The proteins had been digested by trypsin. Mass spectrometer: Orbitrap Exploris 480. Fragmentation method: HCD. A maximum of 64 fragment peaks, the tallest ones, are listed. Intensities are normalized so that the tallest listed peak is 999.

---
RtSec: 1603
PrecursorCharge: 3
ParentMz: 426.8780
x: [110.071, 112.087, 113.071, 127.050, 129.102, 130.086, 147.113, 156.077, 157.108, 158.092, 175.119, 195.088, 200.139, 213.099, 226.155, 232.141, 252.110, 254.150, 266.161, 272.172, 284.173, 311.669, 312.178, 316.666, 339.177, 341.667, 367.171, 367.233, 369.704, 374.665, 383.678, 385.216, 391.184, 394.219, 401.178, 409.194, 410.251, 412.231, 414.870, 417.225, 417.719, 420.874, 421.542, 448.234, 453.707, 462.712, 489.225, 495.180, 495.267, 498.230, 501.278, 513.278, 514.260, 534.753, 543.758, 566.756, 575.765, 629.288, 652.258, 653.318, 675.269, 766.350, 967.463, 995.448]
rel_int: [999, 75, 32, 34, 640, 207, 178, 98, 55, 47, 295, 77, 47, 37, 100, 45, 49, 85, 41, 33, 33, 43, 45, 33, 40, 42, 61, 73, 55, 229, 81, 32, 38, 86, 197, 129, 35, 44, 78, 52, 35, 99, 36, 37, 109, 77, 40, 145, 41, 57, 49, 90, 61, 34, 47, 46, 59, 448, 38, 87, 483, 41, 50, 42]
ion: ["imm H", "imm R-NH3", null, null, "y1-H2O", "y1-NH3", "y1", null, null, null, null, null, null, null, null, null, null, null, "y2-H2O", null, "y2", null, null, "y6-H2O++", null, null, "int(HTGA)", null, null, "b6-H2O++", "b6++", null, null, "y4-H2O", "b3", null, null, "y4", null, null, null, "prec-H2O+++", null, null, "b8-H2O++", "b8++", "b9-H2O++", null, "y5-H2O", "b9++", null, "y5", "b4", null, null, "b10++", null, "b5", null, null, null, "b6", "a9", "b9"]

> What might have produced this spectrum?
REDLN(deam)HTGAHK (99%)

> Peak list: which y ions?
y1, y2, y4 and y5.

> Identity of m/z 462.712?
Assignment for m/z 462.712: b8++, i.e. the first 8 residues (REDLNHTG), charge 2+.